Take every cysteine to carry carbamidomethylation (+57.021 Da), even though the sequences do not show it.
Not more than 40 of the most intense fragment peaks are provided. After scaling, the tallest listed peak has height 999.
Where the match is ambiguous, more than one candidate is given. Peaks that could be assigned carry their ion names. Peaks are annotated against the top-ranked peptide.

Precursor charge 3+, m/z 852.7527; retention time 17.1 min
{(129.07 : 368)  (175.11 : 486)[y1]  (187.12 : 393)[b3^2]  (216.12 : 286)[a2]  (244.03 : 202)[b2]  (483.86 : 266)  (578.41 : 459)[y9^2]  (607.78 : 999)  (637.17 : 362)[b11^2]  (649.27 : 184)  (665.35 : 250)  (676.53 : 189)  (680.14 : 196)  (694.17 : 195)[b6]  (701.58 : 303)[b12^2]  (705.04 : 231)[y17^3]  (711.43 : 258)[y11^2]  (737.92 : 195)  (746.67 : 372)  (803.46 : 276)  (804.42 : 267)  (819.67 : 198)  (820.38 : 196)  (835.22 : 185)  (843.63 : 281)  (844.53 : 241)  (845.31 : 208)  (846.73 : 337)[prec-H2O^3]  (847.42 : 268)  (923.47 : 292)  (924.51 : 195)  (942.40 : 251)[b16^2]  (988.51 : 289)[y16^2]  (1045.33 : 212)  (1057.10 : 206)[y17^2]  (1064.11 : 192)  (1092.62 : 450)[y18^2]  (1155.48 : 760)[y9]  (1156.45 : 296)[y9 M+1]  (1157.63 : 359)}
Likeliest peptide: NEEAHIQLTVHEPEQQQQLER
Estimated confidence: high
Next best: none
PTMs: none; Elemental formula: C107H170N34O39; Calculated mass: 2555.2364 Da; Intensity explained: 47%; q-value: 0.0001; Source protein: Protein split ends (spen, Q8SX83); Residues: 2890-2910; Taxon: Drosophila melanogaster

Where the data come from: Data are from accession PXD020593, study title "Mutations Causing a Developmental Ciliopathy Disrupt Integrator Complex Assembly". The study's record names Drosophila melanogaster and Homo sapiens. enzyme=trypsin. Instrument = Orbitrap Fusion. MS2 resolution: low (0.5 m/z tolerance).